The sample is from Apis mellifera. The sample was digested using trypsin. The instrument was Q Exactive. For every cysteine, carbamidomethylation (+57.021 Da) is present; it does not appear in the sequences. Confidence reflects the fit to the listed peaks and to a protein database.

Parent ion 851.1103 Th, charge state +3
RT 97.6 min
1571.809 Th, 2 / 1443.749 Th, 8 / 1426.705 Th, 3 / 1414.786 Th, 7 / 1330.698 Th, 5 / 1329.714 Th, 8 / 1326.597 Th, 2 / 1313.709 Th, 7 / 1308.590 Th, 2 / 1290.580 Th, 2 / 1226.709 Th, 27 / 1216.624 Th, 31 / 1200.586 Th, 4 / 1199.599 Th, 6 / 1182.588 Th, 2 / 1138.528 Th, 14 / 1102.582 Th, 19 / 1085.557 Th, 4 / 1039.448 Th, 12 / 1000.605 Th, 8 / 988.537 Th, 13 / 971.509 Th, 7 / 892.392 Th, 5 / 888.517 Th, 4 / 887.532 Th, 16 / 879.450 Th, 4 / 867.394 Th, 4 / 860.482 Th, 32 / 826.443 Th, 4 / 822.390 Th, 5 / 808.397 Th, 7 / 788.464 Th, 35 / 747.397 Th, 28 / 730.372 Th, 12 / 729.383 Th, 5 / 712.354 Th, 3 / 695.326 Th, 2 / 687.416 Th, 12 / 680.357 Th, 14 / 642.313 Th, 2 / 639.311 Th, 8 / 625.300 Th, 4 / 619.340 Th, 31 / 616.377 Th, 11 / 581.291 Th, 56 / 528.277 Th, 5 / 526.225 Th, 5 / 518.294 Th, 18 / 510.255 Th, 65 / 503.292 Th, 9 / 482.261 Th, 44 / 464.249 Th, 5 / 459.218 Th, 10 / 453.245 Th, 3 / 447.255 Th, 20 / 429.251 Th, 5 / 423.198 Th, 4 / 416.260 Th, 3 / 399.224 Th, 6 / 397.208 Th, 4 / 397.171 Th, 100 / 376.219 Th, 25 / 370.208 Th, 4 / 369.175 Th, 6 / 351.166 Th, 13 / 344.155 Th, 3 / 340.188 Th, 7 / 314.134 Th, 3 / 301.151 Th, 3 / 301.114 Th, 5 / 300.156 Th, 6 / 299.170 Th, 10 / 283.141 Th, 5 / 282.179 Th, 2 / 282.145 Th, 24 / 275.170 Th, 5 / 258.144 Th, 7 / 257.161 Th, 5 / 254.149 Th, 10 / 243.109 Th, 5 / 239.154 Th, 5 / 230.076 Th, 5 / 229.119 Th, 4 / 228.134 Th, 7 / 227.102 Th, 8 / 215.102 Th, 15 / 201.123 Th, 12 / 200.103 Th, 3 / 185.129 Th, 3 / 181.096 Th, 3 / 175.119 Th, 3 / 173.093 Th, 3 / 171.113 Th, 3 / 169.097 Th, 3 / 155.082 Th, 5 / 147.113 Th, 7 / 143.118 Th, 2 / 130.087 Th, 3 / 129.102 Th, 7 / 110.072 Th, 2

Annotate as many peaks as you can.
- y1-H2O, 129.102
- y1-NH3, 130.087
- AV-CO internal, 143.118
- y1, 147.113
- a2, 155.082
- AV internal, 171.113
- AT internal, 173.093
- IA internal, 185.129
- QA internal, 200.103
- DI-CO internal, 201.123
- VD internal, 215.102
- VQ internal, 228.134
- DI internal, 229.119
- QN internal, 243.109
- a3, 254.149
- y2-H2O, 257.161
- y2-NH3, 258.144
- y2, 275.170
- b3, 282.145
- QAT-H2O internal, 283.141
- AVQ internal, 299.170
- DIA internal, 300.156
- QAT internal, 301.151
- TQN internal, 344.155
- a4, 369.175
- QLQ internal, 370.208
- y3, 376.219
- b4, 397.171
- AVDI internal, 399.224
- y4, 447.255
- a5, 482.261
- b5, 510.255
- y5, 518.294
- b6, 581.291
- y6, 619.340
- b7, 680.357
- y7-H2O, 729.383
- y7-NH3, 730.372
- y7, 747.397
- y8, 860.482
- b9, 879.450
- y9-NH3, 971.509
- y9, 988.537
- y10-NH3, 1085.557
- y10, 1102.582
- y11-NH3, 1199.599
- y11, 1216.624
- y12, 1329.714
- y13, 1443.749
- y14, 1571.809

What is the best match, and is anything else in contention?
- (-17.03)-QAVDIAVQATQNLNNQLQTAATQK - 99%

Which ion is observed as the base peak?
The identity of the m/z 397.171 peak is b4: the first 4 residues (QAVD), charge 1+.